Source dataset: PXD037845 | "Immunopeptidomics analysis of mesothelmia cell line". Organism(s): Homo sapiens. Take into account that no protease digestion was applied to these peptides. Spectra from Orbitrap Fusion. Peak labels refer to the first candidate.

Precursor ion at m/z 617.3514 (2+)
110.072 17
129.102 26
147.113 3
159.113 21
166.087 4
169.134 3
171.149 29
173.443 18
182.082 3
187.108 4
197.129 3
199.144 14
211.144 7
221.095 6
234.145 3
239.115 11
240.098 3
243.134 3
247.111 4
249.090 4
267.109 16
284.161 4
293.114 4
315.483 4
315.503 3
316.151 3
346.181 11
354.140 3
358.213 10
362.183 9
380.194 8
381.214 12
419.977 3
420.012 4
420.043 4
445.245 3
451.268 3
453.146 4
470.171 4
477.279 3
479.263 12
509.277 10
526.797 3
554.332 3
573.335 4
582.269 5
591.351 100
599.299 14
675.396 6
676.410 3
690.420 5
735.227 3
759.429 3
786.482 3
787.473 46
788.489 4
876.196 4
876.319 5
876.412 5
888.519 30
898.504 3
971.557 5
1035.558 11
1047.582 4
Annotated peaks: y1 +K (147.113), y2 +S (234.145), y3 +F (381.214), y5 +PL (591.351), y6 +V (690.420), y7 +P (787.473), y8 +T (888.519), y9 +M[Oxidation] (1035.558), b2 +VV (199.144), b3 +M[Oxidation] (346.181), y1-H2O (129.102), y5-H2O (573.335), y9-CH4SO (971.557), y9-H2O^2 (509.277), a2 (171.149), PV-CO internal (169.134), PV internal (197.129), PL internal (211.144), M[Oxidation]T-CO internal (221.095), VM[Oxidation] internal (247.111), M[Oxidation]T internal (249.090), PLF internal (358.213), PLFS internal (445.245), PVPLF internal (554.332)
Proposed peptide: VVM[Oxidation]TPVPLFSK
Probability: 0.99
Other candidates: n/a
Chemical formula: C58H96N12O15S; Monoisotopic mass: 1232.6839 Da; Error: +3.5 ppm; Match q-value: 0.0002; Protein match: Cyclin-G-associated kinase (GAK, O14976); Residues: 580-590; Protein's organism: Homo sapiens; Measured neutral mass: 1232.688 Da